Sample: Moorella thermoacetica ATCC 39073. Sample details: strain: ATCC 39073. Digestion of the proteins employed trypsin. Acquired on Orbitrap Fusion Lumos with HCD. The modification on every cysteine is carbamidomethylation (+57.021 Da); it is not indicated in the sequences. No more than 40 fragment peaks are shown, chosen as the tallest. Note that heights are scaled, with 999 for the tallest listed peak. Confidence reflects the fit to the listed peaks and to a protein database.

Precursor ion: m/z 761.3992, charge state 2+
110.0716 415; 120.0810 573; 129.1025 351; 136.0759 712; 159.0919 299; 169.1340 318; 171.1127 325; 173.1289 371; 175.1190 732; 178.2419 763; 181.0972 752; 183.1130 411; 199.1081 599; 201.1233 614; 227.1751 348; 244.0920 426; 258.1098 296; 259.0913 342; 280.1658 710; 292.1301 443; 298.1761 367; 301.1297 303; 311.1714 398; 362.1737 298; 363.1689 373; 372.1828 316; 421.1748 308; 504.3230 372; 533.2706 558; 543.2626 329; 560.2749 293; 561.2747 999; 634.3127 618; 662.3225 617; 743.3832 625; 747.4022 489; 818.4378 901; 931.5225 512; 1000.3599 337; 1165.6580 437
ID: ISAGDFLALTGAGGSGK (0.90)
PTMs: none; Molecular formula: C66H108N18O23; Mass error: +0.2 ppm; Bond coverage: 6 of 16; Observed mass: 1520.784 Da
Matched peaks: {"533.2706": "y7", "634.3127": "y8", "747.4022": "y9", "818.4378": "y10", "931.5225": "y11", "201.1233": "b2", "129.1025": "y1-18", "183.1130": "b2-18", "311.1714": "b4-18", "173.1289": "a2", "244.0920": "int. AGD", "120.0810": "Imm-F"}